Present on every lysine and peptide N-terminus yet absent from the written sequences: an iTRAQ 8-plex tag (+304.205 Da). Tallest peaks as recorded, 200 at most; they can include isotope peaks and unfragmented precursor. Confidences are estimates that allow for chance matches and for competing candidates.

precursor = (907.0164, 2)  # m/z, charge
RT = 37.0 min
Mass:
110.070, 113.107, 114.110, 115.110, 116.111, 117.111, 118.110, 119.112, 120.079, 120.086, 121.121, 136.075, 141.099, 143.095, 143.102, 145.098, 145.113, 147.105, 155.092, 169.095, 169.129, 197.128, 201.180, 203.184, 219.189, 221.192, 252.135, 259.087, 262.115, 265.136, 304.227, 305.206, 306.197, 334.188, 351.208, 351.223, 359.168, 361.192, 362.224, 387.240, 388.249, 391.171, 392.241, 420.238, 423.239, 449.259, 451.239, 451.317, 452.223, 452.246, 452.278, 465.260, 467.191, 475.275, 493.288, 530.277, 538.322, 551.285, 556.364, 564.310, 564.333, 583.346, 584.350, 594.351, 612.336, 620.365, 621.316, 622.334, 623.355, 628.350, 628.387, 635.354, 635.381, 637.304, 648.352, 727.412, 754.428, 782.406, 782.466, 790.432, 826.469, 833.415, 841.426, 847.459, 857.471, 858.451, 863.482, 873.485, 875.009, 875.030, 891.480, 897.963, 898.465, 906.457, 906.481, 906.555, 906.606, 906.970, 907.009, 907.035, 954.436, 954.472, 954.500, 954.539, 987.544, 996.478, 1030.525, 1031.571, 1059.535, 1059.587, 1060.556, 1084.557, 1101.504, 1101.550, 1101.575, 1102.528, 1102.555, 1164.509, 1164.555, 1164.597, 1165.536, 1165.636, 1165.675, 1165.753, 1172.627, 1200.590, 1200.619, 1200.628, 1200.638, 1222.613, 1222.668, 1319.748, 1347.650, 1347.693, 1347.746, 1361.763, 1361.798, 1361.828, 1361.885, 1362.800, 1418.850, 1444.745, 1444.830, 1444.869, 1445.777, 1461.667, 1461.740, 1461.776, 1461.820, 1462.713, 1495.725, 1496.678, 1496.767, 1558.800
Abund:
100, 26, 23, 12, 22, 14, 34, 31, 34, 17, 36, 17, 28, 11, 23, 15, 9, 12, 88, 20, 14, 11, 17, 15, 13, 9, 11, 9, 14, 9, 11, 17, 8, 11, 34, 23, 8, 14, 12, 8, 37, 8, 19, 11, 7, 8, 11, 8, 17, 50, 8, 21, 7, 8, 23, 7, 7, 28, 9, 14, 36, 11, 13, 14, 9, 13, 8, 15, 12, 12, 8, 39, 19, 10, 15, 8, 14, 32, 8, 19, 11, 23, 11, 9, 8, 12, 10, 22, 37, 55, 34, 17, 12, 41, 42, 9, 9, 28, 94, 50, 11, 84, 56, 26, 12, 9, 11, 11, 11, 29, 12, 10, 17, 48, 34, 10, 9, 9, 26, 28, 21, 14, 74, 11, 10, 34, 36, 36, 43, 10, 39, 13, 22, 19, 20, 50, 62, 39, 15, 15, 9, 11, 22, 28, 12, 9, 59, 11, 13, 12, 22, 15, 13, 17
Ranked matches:
1. M(ox)PVPIEVVPVAWR [90%]
Elemental formula: C78[13C]7H137N20[15N]O20S | Calculated monoisotopic mass: 1812.0275 Da | Matched intensity: 14% | Protein: Ribose-5-phosphate isomerase A (rpiA, A0A097QTR7) | Location: 134-146 | Taxon: Thermococcus eurythermalis | Residues whose order the peaks leave open: P2-V3, P4-E6, P9-A11, W12-R13
Annotated peaks: y10 1165.675; y12 1361.798; b1 452.246; tag reporter 121.121; tag reporter 118.110; tag reporter 119.112; tag reporter 113.107; tag reporter 114.110; tag reporter 116.111; y12 13C 1362.800; y2 361.192; tag reporter 117.111; a3 620.365; y5 628.350; tag reporter 115.110; b6 987.544; y10++ 583.346; y6 727.412

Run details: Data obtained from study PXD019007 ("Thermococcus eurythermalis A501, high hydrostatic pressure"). Organism: Thermococcus eurythermalis. The sample: strain: A501; material: cells; medium: Thermococcales rich medium; genome: CP008887-CP008888. The proteins underwent trypsin digestion. Acquisition was done on TripleTOF 5600.